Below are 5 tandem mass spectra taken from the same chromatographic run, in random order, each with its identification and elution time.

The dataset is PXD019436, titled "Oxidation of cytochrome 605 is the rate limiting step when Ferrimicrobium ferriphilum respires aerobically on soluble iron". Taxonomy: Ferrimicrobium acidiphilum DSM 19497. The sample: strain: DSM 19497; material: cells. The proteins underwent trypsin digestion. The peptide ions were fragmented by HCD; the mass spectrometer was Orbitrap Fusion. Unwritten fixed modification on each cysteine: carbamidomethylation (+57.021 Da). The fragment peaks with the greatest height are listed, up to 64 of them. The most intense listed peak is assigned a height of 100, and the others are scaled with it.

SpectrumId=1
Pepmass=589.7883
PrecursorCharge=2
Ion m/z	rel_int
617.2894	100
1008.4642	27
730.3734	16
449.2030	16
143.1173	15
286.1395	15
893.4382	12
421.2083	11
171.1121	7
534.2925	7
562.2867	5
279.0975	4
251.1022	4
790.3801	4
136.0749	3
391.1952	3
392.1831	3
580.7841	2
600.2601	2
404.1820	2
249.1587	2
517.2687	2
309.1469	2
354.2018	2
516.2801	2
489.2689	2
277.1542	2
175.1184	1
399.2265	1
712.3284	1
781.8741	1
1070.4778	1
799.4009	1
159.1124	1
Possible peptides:
#1 GIDYIPESER (confident, 99%)
Peak annotations: 136.0749 imm(Y), 143.1173 a2, 171.1121 b2, 175.1184 y1, 249.1587 internal-YI-CO, 251.1022 internal-DY-CO, 277.1542 internal-YI, 279.0975 internal-DY, 286.1395 b3, 309.1469 y5++, 391.1952 y3, 392.1831 internal-IDY, 421.2083 a4, 449.2030 b4, 534.2925 a5, 562.2867 b5, 580.7841 p-H2O++, 600.2601 y5-NH3, 617.2894 y5, 730.3734 y6, 893.4382 y7, 1008.4642 y8
Retention time: 28.6 min

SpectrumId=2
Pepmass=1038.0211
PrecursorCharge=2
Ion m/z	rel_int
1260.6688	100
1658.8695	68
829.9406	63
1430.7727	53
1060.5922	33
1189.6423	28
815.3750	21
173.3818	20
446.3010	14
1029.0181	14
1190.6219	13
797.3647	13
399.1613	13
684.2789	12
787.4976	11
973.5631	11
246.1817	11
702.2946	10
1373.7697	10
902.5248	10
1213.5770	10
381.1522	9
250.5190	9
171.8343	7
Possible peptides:
#1 SGGAGSPMGIAESADDLLTVVK (confident, 99%)
Peak annotations: 246.1817 y2, 399.1613 b6-H2O, 446.3010 y4, 684.2789 b9-H2O, 702.2946 b9, 787.4976 y7, 797.3647 b10-H2O, 815.3750 b10, 829.9406 y16++, 902.5248 y8, 973.5631 y9, 1029.0181 p-H2O++, 1060.5922 y10, 1189.6423 y11, 1260.6688 y12, 1373.7697 y13, 1430.7727 y14, 1658.8695 y16
Retention time: 42.0 min

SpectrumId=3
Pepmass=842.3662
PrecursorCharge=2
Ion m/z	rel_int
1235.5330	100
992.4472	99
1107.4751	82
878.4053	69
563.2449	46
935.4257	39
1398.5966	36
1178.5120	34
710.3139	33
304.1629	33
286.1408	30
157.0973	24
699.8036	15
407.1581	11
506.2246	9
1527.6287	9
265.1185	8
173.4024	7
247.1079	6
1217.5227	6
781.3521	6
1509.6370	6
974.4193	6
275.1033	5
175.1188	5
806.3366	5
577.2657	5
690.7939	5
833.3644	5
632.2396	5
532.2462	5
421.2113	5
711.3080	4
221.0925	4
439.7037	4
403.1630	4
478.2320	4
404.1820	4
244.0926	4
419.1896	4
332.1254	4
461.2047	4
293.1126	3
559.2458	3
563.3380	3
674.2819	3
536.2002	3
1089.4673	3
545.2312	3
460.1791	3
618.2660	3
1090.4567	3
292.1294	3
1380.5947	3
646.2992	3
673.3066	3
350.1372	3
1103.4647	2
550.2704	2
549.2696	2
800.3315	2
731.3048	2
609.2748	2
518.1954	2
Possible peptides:
#1 GVEYGADGGPAFGSDER (confident, 99%)
Peak annotations: 157.0973 b2, 175.1188 y1, 221.0925 internal-YG, 244.0926 internal-GAD, 265.1185 internal-EY-CO, 275.1033 internal-EY-H2O, 286.1408 b3, 292.1294 internal-YGA, 293.1126 internal-EY, 304.1629 y2, 332.1254 internal-EYG-H2O, 350.1372 internal-EYG, 407.1581 internal-YGAD, 419.1896 y3, 439.7037 y8++, 478.2320 a5, 506.2246 b5, 545.2312 y5-H2O, 549.2696 a6, 559.2458 b6-H2O, 563.2449 y5, 577.2657 b6, 618.2660 y13++, 674.2819 b7-H2O, 690.7939 y14-H2O++, 699.8036 y14++, 710.3139 y6, 731.3048 b8-H2O, 781.3521 y7, 806.3366 b9, 833.3644 p-H2O++, 878.4053 y8, 935.4257 y9, 974.4193 b11, 992.4472 y10, 1089.4673 y11-H2O, 1090.4567 y11-NH3, 1107.4751 y11, 1178.5120 b13, 1217.5227 y13-H2O, 1235.5330 y13, 1398.5966 y14, 1509.6370 b16, 1527.6287 y15
Retention time: 28.0 min

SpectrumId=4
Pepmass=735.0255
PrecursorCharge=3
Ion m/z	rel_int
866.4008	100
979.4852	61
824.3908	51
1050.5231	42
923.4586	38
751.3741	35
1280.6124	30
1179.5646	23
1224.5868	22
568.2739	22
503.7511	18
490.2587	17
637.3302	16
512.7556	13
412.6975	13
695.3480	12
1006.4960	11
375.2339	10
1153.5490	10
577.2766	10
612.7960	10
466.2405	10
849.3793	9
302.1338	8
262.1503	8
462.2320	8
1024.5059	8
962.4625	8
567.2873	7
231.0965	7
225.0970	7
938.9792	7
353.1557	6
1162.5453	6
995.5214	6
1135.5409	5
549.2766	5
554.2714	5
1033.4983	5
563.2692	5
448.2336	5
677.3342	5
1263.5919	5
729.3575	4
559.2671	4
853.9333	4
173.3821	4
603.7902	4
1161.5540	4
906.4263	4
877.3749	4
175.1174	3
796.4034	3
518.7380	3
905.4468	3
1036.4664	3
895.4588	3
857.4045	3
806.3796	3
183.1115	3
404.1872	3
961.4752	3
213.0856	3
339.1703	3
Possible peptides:
#1 SHQLTQEVTEALDNFDLSR (confident, 99%)
Peak annotations: 175.1174 y1, 213.0856 internal-TE-H2O, 225.0970 b2, 231.0965 internal-TE, 262.1503 y2, 302.1338 internal-TEA, 339.1703 b6-H2O++, 353.1557 b3, 375.2339 y3, 404.1872 b7-NH3++, 412.6975 b7++, 448.2336 b4-H2O, 462.2320 b8++, 466.2405 b4, 490.2587 y4, 503.7511 b9-H2O++, 512.7556 b9++, 549.2766 b5-H2O, 567.2873 b5, 568.2739 b10-H2O++, 577.2766 b10++, 603.7902 b11-H2O++, 612.7960 b11++, 637.3302 y5, 677.3342 b6-H2O, 695.3480 b6, 729.3575 p-NH3+++, 751.3741 y6, 806.3796 b7-H2O, 824.3908 b7, 849.3793 y7-NH3, 857.4045 b15++, 866.4008 y7, 895.4588 a8, 905.4468 b8-H2O, 906.4263 b8-NH3, 923.4586 b8, 961.4752 y8-H2O, 962.4625 y8-NH3, 979.4852 y8, 1006.4960 b9-H2O, 1024.5059 b9, 1033.4983 y9-NH3, 1050.5231 y9, 1135.5409 b10-H2O, 1153.5490 b10, 1161.5540 y10-H2O, 1162.5453 y10-NH3, 1179.5646 y10, 1224.5868 b11, 1263.5919 y11-NH3, 1280.6124 y11
Retention time: 38.8 min

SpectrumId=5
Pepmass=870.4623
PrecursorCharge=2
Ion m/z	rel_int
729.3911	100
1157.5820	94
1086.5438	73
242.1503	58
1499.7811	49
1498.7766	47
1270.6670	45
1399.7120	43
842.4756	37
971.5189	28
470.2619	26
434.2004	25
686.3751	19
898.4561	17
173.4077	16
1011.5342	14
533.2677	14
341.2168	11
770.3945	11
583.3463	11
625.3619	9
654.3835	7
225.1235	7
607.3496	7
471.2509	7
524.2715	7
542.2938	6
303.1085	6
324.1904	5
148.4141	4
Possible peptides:
#1 LQVELADELPVVSGDR (confident, 99%)
Peak annotations: 225.1235 b2-NH3, 242.1503 b2, 324.1904 b3-NH3, 341.2168 b3, 434.2004 y4, 470.2619 b4, 533.2677 y5, 583.3463 b5, 654.3835 b6, 729.3911 y7, 842.4756 y8, 898.4561 b8, 971.5189 y9, 1011.5342 b9, 1086.5438 y10, 1157.5820 y11, 1270.6670 y12, 1399.7120 y13, 1498.7766 y14, 1499.7811 y14 isotope
Retention time: 37.4 min